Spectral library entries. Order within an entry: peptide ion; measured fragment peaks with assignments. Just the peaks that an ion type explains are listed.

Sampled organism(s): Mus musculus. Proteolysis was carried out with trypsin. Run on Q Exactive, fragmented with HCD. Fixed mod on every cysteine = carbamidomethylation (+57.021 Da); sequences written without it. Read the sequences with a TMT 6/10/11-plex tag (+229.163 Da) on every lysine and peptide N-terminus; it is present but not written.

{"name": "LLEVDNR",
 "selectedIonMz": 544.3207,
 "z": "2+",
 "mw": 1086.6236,
 "mz_values": [112.087, 157.109, 158.093, 175.119, 215.103, 230.170, 243.135, 271.152, 272.136, 289.162, 315.260, 343.255, 387.162, 428.343, 456.339, 503.258, 535.808, 557.386, 585.382, 632.301, 656.457, 684.449, 745.385, 799.477],
 "intensity_values": [7, 3, 8, 27, 1, 40, 3, 2, 44, 100, 15, 30, 2, 2, 18, 5, 2, 5, 34, 1, 3, 8, 3, 23],
 "label": ["imm R-NH3", "y1-H2O", "y1-NH3", "y1", "internal VD", "cleaved tag", "internal LE", "y2-H2O", "y2-NH3", "y2", "a1", "b1", "y3-NH3", "a2", "b2", "y4", "precursor-NH3++", "a3", "b3", "y5", "a4", "b4", "y6", "b5"]}
Est. probability: 99%